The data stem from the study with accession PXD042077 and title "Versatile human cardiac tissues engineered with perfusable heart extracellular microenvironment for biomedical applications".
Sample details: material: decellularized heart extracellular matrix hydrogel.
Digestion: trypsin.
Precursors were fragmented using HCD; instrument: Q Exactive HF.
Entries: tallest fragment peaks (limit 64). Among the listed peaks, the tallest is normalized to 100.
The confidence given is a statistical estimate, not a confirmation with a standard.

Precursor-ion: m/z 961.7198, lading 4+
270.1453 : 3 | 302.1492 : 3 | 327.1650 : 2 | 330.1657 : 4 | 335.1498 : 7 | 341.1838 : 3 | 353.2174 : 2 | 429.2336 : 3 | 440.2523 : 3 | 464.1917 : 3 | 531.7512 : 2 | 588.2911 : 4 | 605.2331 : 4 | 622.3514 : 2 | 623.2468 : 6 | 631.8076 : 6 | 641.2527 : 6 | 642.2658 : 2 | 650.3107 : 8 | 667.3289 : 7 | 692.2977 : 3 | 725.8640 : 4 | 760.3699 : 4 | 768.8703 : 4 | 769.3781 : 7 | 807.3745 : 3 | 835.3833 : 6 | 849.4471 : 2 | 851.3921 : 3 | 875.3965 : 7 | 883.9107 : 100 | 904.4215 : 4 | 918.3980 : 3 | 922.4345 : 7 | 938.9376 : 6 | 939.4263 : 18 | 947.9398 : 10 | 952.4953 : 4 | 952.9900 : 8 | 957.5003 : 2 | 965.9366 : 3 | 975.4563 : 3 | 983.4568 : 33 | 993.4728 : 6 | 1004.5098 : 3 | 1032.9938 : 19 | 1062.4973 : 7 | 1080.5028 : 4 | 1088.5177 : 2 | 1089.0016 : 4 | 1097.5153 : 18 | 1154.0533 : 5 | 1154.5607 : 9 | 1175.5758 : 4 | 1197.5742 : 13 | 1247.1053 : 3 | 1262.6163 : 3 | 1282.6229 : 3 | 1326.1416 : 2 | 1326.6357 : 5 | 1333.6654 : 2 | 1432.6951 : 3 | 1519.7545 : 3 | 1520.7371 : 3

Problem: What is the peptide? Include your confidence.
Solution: {"ATFSSM[Oxidation]PLAASISAVSLEVAQPGPSEGPRAPEVEEC[Carbamidomethyl]R": "near certain"}

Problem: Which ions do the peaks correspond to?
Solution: {"302.1492": "b(3)-H2O", "330.1657": "int SLE", "335.1498": "y(2)", "353.2174": "int PLAA", "429.2336": "int VSLE", "440.2523": "int PLAAS", "464.1917": "y(3)", "623.2468": "b(6)-H2O", "650.3107": "y(11)^2", "692.2977": "y(5)", "835.3833": "y(15)^2", "851.3921": "b(8)", "875.3965": "y(16)-NH3^2", "883.9107": "y(16)^2", "904.4215": "b(9)-H2O", "918.3980": "y(7)", "922.4345": "b(9)", "938.9376": "y(17)-H2O^2", "939.4263": "y(17)-NH3^2", "947.9398": "y(17)^2", "975.4563": "b(10)-H2O", "983.4568": "y(18)^2", "993.4728": "b(10)", "1032.9938": "y(19)^2", "1062.4973": "b(11)-H2O", "1080.5028": "b(11)", "1088.5177": "y(20)-H2O^2", "1089.0016": "y(20)-NH3^2", "1097.5153": "y(20)^2", "1154.0533": "y(21)^2", "1154.5607": "y(21)^2 iso1", "1175.5758": "y(34)^3", "1197.5742": "y(22)^2", "1247.1053": "y(23)^2", "1262.6163": "b(13)-H2O", "1282.6229": "y(24)^2", "1326.1416": "y(25)^2", "1326.6357": "y(25)^2 iso1", "1519.7545": "b(16)-H2O"}

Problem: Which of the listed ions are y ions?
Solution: y2, y3, y5, y7, y11, y15, y16, y17, y18, y19, y20, y21, y22, y23, y24, y25 and y34.

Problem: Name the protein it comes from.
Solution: Basement membrane-specific heparan sulfate proteoglycan core protein (A0A481BCW8), residues 1499 to 1535 (shared; other genes: 14).